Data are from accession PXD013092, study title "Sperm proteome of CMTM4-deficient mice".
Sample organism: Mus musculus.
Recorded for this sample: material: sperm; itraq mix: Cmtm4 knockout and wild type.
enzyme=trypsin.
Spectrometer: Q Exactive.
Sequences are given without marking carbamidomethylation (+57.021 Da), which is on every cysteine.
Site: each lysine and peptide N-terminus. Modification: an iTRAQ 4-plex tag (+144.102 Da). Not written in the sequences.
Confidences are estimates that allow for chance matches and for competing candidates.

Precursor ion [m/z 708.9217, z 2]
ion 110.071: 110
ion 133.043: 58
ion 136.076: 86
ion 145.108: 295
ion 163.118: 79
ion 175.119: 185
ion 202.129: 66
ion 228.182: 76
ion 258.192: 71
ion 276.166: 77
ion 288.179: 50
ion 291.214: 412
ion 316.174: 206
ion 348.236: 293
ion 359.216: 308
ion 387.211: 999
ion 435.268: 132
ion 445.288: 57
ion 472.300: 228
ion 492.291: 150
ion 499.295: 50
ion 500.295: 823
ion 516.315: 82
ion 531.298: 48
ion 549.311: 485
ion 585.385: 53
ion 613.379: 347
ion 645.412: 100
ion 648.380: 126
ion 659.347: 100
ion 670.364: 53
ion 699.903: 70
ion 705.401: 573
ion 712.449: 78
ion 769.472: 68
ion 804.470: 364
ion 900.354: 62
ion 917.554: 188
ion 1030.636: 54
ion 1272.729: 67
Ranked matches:
1) GNALLVGVGGSGK (prob. 99%)
Mods: only the fixed ones; Formula: C56[13C]6H109N17[15N]2O18; Intensity explained: 82%; Neutral mass: 1415.829 Da
Ion assignments: y(1) at 291.214; y(2) at 348.236; y(3) at 435.268; y(4) at 492.291; y(5) at 549.311; y(6) at 648.380; y(7) at 705.401; y(8) at 804.470; y(9) at 917.554; y(10) at 1030.636; b(1) at 202.129; b(2) at 316.174; b(3) at 387.211; b(4) at 500.295; b(5) at 613.379; b(6) at 712.449; b(7) at 769.472; y(5)-H2O at 531.298; a(2) at 288.179; a(3) at 359.216; a(4) at 472.300; a(5) at 585.385; intact tag at 145.108